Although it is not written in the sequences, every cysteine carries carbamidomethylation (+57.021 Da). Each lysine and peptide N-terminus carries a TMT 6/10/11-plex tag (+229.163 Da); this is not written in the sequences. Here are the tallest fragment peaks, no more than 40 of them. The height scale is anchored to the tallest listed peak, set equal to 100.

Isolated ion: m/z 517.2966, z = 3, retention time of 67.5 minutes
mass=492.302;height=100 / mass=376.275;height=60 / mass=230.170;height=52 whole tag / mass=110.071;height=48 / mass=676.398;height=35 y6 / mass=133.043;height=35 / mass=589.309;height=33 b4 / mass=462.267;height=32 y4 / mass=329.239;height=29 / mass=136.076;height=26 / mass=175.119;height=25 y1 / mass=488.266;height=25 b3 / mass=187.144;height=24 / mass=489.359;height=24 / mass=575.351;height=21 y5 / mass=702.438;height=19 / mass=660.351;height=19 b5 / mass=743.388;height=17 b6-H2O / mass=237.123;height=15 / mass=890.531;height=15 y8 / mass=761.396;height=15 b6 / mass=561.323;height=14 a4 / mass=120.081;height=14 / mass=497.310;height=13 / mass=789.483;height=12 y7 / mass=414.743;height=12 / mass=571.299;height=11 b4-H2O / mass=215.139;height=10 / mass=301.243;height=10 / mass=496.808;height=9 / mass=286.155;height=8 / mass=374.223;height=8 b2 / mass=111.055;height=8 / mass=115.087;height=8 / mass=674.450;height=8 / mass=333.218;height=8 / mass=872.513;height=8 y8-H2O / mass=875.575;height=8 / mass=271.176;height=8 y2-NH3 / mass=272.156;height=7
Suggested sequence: SGNTATLTISSLR, very high
Molecular formula: C62[13C]4H117N18[15N]O23
Theoretical neutral mass: 1548.8674 Da
Precursor mass error: +0.4 ppm
Share of listed intensity explained: 41%
Backbone bonds with an ion: 9 of 12
Neutral mass: 1548.868 Da
Residues the ladder does not order: S1-G2, S10-L12

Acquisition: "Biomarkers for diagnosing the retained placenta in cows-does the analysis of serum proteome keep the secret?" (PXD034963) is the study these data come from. The sample under study is from Bos taurus. Sample details: material: serum; time: 12-24 h after calving; mixed groups: retained placenta and physiologic puerperium samples plus pooled internal standard. The proteins had been digested by trypsin. The data come from Q Exactive.